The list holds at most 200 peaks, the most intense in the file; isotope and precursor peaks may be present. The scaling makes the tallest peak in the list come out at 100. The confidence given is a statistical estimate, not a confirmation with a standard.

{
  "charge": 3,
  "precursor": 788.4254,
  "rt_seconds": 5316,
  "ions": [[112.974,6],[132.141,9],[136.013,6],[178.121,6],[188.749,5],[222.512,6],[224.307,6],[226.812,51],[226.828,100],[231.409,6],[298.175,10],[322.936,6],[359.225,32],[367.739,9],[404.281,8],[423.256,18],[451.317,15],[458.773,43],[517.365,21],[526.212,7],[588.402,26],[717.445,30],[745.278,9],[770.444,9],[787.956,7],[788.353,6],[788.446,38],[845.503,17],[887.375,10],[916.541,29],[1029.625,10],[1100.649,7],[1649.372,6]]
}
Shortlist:
1. [TMTpro]-VLAEQALAQPTTDELM[Oxidation]TLV: 85%
Mods: a TMTpro tag on the N-terminus and oxidation on M16
Chemical formula: C97[13C]7H176N22[15N]2O35S
Theoretical neutral mass: 2362.2626 Da
Error: -3.5 ppm
Termini: one end was not made by the enzyme
Order not shown by the fragments: A8-V19
Explained peaks: 132.14 -> reporter; 404.28 -> b1; 517.37 -> b2; 588.40 -> b3; 717.45 -> b4; 845.50 -> b5; 916.54 -> b6; 1029.63 -> b7

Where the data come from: The proteins underwent trypsin digestion. MS used: Orbitrap Fusion Lumos.